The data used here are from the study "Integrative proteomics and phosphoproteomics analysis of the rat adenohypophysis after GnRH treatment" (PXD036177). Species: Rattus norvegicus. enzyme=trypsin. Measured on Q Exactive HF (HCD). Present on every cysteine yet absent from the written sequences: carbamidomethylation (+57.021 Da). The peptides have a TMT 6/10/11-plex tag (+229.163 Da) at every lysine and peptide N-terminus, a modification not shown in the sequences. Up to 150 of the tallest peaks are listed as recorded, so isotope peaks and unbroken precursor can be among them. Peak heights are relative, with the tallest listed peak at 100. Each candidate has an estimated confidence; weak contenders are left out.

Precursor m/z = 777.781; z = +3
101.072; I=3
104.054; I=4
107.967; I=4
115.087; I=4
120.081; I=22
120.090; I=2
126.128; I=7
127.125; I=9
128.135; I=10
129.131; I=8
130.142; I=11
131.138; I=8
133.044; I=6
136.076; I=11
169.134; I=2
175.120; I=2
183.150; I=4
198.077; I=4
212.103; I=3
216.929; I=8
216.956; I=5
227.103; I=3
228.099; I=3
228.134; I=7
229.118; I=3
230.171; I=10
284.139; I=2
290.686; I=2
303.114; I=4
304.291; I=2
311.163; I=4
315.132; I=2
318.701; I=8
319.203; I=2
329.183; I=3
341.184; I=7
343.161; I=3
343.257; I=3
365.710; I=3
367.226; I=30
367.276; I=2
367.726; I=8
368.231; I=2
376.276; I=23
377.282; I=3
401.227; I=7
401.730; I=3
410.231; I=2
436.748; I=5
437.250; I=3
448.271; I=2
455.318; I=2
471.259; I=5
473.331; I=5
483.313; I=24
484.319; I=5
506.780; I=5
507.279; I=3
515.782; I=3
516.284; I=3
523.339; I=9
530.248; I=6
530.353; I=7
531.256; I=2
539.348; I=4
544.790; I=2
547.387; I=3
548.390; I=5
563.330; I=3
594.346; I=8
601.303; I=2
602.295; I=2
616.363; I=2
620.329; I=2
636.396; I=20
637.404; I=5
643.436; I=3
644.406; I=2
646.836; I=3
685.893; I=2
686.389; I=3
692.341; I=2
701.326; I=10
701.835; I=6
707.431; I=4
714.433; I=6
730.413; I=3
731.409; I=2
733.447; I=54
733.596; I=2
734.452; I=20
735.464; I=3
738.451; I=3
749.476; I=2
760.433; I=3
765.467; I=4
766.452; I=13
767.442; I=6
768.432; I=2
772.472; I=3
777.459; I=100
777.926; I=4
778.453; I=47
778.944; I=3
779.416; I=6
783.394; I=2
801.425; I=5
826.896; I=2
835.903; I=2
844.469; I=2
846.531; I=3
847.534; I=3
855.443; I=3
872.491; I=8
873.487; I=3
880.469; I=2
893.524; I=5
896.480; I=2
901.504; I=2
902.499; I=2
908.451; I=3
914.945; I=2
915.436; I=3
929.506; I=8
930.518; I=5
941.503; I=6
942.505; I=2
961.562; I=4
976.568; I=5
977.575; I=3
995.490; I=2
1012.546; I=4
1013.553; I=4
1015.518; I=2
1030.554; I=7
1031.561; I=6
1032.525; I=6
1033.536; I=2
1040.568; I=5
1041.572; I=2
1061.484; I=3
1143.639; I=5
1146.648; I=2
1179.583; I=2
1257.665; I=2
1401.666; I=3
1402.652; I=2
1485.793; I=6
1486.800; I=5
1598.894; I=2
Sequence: GPVPWYTINLDLPPYK, probability 0.99
Calculated monoisotopic mass: 2330.3080 Da; Share of listed intensity explained: 41%; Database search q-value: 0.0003; Protein's organism: Rattus norvegicus; Order not fixed by the main ion series: G1-V3, P4-W5
Peak annotations: 376.276 y1+, 539.348 y2+, 636.396 y3+, 318.701 y3++, 733.447 y4+, 367.226 y4++, 846.531 y5+, 961.562 y6+, 483.313 b3+, 766.452 b5+, 929.506 b6+, 1030.554 b7+, 1143.639 b8+, 1257.665 b9+, 1485.793 b11+, 1598.894 b12+, 1012.546 b7-H2O+, 455.318 a3+, 738.451 a5+, 329.183 internal TIN, 343.161 internal NLD, 471.259 internal LPPY, 136.076 immonium Y, 230.171 intact tag, 126.128 reporter ion, 127.125 reporter ion, 128.135 reporter ion, 129.131 reporter ion, 130.142 reporter ion, 131.138 reporter ion, 319.203 y3++ 13C, 367.726 y4++ 13C, 368.231 y4++ 13C2, 377.282 y1+ 13C, 484.319 b3+ 13C, 637.404 y3+ 13C, 734.452 y4+ 13C, 847.534 y5+ 13C, 1013.553 b7-H2O+ 13C, 1031.561 b7+ 13C, 1486.800 b11+ 13C
Apparently also in the isolation window: AFPANAACFLGFEIAM[Oxidation]K/3 at m/z 778.08, with 594.346 y3+, 616.363 b4+, 707.431 y4+, 730.413 b5+, 872.491 b7+, 1040.568 y7+, 1179.583 b9+